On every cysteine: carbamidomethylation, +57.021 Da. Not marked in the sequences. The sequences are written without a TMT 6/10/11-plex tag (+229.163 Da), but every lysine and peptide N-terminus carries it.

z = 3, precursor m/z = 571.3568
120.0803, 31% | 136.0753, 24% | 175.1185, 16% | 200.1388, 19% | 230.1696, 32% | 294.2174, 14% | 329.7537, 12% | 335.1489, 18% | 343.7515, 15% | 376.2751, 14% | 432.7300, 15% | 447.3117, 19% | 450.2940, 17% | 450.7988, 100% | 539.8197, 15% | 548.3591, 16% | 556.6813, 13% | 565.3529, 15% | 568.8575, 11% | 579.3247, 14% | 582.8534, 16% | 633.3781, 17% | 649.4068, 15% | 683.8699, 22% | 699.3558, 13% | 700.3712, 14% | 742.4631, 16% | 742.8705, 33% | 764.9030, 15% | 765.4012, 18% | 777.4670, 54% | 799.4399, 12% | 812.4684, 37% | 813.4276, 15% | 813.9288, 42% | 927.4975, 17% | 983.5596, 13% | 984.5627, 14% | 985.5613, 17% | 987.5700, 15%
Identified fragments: imm(Y) (136.08), cleaved tag (230.17), b1^2+ (294.22), b2^2+ (343.75), y1 (376.28), y2 (447.31), b4^2+ (450.80), y3 (548.36), precursor-H2O^3+ (565.35), b6^2+ (582.85), b7^2+ (633.38), y4 (649.41), y5 (812.47), y6 (927.50)
First choice: KVVDYTTAK
Certainty: very strong, 99%
Mods: only the fixed ones; Elemental formula: C70[13C]12H137N14[15N]3O21; Matched intensity: 42%; Bonds covered: 8 of 8; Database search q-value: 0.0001; Observed mass: 1711.049 Da; Order not fixed by the main ion series: none

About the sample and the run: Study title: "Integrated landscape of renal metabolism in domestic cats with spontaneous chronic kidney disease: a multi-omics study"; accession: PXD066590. Origin (species): Felis catus. The sample: material: kidney medulla. Digestion was done with trypsin. MS instrument: Orbitrap Fusion Lumos.